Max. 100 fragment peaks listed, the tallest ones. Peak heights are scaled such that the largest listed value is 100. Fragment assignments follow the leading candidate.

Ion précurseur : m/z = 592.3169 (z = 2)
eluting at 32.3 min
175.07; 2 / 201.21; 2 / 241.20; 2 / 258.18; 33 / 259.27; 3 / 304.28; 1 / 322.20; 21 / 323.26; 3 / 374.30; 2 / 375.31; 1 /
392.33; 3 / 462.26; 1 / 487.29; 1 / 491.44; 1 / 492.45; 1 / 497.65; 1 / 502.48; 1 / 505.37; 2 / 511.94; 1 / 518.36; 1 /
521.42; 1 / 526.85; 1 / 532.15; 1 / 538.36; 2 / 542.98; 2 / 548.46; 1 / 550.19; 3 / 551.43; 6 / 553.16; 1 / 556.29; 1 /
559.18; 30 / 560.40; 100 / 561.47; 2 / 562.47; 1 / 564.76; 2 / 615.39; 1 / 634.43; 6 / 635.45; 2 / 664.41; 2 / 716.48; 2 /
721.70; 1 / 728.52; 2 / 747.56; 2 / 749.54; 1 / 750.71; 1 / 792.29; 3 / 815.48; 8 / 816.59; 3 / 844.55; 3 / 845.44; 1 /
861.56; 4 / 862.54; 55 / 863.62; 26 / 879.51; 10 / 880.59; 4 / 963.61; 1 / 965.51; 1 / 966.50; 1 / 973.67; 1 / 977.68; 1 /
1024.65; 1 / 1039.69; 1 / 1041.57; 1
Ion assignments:
mz,ion
322.20,y(2)
550.19,y(4)
792.29,y(6)
392.33,b(1)
505.37,b(2)
634.43,b(3)
862.54,b(5)
844.55,b(5)-H2O
635.45,b(3) isotope
845.44,b(5)-H2O isotope
863.62,b(5) isotope
Proposed peptide: [+304.2054]-SIELDM[+15.9949]R
P(correct): 99%
Theoretical neutral mass: 1182.6221 Da
Explained intensity: 32%
Bond coverage: 4 of 6
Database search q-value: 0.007
Observed mass: 1182.619 Da

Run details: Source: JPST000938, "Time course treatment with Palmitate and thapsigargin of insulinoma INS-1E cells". The sample analysed here came from Rattus rattus. Recorded for this sample: material: INS-1E insulinoma cells; strain: INS-1E. Digestion enzyme: trypsin. How were the spectra acquired? On LTQ Orbitrap Velos, using CID. Fragments were measured at unit resolution, so match them within 0.5 m/z.